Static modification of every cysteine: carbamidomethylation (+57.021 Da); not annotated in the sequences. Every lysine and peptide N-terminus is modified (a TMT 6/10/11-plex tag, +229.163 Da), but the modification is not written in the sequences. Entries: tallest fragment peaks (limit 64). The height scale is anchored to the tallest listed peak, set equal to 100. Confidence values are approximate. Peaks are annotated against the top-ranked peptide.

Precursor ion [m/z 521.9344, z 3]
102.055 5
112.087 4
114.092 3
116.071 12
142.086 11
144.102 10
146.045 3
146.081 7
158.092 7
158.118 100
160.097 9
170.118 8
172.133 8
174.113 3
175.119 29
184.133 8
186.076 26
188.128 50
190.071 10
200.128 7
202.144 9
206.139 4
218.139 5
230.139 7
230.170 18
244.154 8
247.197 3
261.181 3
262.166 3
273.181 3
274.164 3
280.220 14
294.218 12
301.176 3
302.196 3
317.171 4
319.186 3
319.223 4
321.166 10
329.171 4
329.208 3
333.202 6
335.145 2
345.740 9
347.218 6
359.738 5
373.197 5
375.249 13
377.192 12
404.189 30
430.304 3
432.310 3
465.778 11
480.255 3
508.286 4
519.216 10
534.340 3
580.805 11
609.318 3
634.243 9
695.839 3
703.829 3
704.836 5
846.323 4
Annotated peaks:
175.119,y1 +R
404.189,y4 +GGD
519.216,y5 +D
634.243,y6 +D
846.323,y8 +PD
294.218,b1^2+ +K
359.738,b2^2+ +M
465.778,b4^2+ +PD
580.805,b6^2+ +DD
609.318,b7^2+ +G
158.092,y1-NH3
112.087,immonium R-NH3
230.170,whole tag
Best candidate: KMPDDDGGDR
How sure: 99%
Modifications: only the fixed ones; Monoisotopic mass: 1562.7765 Da; Precursor error: +3.1 ppm; Bond coverage: 7 of 9; Protein: Titin (Ttn, A2ASS6); Taxon: Mus musculus; Termini: one end was not made by the enzyme; Residues whose order the peaks leave open: P3-D4, G8-D9

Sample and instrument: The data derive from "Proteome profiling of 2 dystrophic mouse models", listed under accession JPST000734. Organism: Mus musculus. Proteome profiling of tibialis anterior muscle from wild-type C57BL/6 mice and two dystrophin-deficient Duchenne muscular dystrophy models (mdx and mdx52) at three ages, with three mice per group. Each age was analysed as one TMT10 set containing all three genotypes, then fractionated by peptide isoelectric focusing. Sample details: strain: C57BL/6 background; material: tibialis anterior muscle; health: mixed: healthy and Duchenne muscular dystrophy models; time: 16 weeks of age; multiplexed genotypes: wild type, mdx, mdx52 (3 mice each); fraction: IEF fraction 26. The protease used was trypsin. MS2 spectra: HCD, acquired on Q Exactive.